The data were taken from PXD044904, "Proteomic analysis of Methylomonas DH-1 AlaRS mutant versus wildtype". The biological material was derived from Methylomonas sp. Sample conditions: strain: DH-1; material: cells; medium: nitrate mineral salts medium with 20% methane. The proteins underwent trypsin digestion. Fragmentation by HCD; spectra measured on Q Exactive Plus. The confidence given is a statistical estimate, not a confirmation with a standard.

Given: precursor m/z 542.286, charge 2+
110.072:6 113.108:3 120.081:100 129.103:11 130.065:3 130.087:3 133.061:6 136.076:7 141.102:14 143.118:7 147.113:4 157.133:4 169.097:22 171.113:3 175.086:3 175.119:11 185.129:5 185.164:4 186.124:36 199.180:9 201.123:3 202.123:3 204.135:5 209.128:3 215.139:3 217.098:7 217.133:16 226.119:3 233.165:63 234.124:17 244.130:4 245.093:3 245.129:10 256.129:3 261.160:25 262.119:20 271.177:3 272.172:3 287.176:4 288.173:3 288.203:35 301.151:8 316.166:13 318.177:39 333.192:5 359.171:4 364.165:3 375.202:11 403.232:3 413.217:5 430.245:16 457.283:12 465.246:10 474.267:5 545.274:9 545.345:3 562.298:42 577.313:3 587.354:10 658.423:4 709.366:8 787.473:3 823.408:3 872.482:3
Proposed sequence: LFNFPFK(+57.02)N, 90%
Molecular formula: C54H74N12O12 | Backbone bonds with an ion: 6 of 7 | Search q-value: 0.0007 | Residues the ladder does not order: L1-F2
Fragment assignments:
y1 +N: 133.06
y2 +K(+57.02): 318.18
y3 +F: 465.25
y4 +P: 562.30
y5 +F: 709.37
y6 +N: 823.41
b2 +LF: 261.16
b3 +N: 375.20
y2-NH3: 301.15
y4-NH3: 545.27
a2: 233.17
int FP-CO: 217.13
int FN-CO: 234.12
int FP: 245.13
int FN: 262.12
int FK(+57.02): 333.19
int NFP: 359.17
int PFK(+57.02): 430.25
int FPFK(+57.02): 577.31
F immonium: 120.08